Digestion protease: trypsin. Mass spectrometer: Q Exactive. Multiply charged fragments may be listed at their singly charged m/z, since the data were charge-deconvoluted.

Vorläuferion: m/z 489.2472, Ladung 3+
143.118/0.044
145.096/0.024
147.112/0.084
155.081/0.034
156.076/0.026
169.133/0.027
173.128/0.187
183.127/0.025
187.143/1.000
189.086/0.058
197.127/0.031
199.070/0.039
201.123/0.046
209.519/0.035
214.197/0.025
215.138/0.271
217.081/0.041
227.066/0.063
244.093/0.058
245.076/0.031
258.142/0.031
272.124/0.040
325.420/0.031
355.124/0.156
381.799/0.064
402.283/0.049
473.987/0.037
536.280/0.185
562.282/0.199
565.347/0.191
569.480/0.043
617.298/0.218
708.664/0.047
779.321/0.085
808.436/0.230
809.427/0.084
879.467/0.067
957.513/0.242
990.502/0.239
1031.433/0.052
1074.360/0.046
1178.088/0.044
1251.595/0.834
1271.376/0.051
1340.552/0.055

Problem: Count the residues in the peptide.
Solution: 12 residues long.

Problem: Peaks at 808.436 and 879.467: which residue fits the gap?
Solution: Gap 71.031: alanine (A), residue mass 71.037.

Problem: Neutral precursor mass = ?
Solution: Neutral mass = 3 × (m/z − 1.00728) = 1464.720 Da.

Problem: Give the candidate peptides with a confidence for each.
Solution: TLEDQANEYRVK
Estimated confidence: 99%
Close rivals: none in contention

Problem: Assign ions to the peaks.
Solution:
y1: 147.11
y3: 402.28
y4: 565.35
y6: 808.44
y7: 879.47
y10: 1251.60
b2: 215.14
y8-NH3: 990.50
y10-H2O(2+): 617.30
b2-H2O: 197.13
a2: 187.14
int ED-CO: 217.08
int ED-H2O: 227.07
int DQ: 244.09
int ED: 245.08